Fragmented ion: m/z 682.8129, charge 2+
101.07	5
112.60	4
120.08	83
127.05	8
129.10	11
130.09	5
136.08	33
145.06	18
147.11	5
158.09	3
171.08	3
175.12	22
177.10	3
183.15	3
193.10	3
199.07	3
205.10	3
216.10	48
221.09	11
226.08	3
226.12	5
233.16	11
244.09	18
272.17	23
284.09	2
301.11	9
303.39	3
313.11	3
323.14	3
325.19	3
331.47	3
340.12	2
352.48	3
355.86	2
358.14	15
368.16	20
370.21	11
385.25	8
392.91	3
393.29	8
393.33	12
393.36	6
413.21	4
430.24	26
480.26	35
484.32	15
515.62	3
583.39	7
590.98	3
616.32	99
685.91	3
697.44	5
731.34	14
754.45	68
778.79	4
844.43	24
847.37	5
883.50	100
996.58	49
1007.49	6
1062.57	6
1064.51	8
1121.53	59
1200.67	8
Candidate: [Carbamidomethyl]-DAGGYIDWPTGR, 0.50; else D[Carbamidomethyl]AGGYIDWPTGR, 0.10
Too few site-determining ions to place the modification firmly.
Peaks accounted for under the best match:
136.08 → imm(Y)
145.06 → a1
158.09 → y1-NH3
175.12 → y1
193.10 → int. GY-CO
216.10 → a2
221.09 → int. GY
226.08 → b2-H2O
244.09 → b2
301.11 → b3
340.12 → b4-H2O
358.14 → b4
413.21 → y4-NH3
430.24 → y4
616.32 → y5
731.34 → y6
844.43 → y7
1007.49 → y8
1064.51 → y9
1121.53 → y10

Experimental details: Sample source (organism): Schistosoma mansoni. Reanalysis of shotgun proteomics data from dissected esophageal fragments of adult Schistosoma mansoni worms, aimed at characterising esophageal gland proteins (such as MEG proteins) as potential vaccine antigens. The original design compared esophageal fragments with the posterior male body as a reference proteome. Cleavage enzyme: trypsin. Instrument: Q Exactive HF.